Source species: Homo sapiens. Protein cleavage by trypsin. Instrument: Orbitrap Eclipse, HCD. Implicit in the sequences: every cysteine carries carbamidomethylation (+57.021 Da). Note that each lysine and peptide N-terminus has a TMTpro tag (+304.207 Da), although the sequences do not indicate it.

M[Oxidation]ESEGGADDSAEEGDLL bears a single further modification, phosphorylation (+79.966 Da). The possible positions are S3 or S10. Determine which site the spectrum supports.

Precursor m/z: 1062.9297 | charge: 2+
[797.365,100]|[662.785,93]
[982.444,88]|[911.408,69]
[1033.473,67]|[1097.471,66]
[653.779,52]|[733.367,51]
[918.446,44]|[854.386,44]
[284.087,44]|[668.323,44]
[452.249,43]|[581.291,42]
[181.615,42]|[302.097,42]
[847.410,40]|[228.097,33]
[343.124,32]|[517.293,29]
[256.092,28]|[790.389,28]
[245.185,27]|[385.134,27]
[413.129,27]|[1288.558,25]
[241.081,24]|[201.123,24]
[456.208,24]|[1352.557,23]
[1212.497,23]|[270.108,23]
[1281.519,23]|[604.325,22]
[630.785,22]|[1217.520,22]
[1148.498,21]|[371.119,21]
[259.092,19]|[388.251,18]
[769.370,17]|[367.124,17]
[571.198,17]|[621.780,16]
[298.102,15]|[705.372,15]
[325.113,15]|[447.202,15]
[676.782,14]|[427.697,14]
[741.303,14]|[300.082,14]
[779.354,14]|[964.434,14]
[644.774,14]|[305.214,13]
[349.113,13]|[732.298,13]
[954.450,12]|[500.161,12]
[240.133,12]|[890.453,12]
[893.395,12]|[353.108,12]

The peptide is M[Oxidation]ESEGGADDS[Phospho]AEEGDLL; the site is S10. Looking at b4 at 797.365, b6 at 911.408 and b7 at 982.444, the match is with S10, not with S3.

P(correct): 99%
Matched peaks:
245.185: y2
302.097: internal-ADD
305.214: cleaved tag
452.249: b1
517.293: b2-CH4SO
581.291: b2
604.325: b3-CH4SO
668.323: b3
733.367: b4-CH4SO
769.370: a4
779.354: b4-H2O
790.389: b5-CH4SO
797.365: b4
847.410: b6-CH4SO
854.386: b5
893.395: b6-H2O
911.408: b6
918.446: b7-CH4SO
954.450: a7
964.434: b7-H2O
982.444: b7
1033.473: b8-CH4SO
1097.471: b8
1148.498: b9-CH4SO
1212.497: b9
1281.519: b10-H3PO4
1352.557: b11-H3PO4